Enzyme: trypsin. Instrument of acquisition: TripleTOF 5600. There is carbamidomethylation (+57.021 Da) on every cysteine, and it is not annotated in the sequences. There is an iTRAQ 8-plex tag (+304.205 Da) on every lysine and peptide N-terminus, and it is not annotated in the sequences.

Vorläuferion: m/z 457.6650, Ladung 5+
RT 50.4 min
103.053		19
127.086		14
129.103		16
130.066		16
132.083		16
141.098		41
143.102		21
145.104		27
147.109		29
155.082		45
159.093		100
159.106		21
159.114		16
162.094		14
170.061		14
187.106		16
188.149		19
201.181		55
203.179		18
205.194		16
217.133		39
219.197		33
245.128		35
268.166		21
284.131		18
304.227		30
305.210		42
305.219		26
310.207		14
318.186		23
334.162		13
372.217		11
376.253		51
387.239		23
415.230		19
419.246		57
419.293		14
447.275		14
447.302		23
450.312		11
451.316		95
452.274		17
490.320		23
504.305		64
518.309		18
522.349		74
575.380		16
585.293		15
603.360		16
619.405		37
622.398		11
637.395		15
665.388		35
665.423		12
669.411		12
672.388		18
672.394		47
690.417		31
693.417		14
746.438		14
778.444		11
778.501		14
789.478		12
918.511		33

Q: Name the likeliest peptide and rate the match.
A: AAGVSVEPFWPGLFAK
Chance of being right: 99%
Alternatives: none found

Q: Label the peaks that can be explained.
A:
159.09,immonium W
268.17,internal-PGL
305.21,intact tag
376.25,b1
415.23,internal-PGLF
419.29,a2
451.32,y1
504.31,b3
522.35,y2
669.41,y3
672.39,b5-18
690.42,b5
789.48,b6
918.51,b7

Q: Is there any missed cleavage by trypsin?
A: No missed sites.

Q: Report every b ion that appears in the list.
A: b1, b3, b5, b6 and b7.

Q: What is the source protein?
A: Large ribosomal subunit protein P1 (Rplp1, P47955), residues 34 to 49.

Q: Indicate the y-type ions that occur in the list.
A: y1, y2 and y3.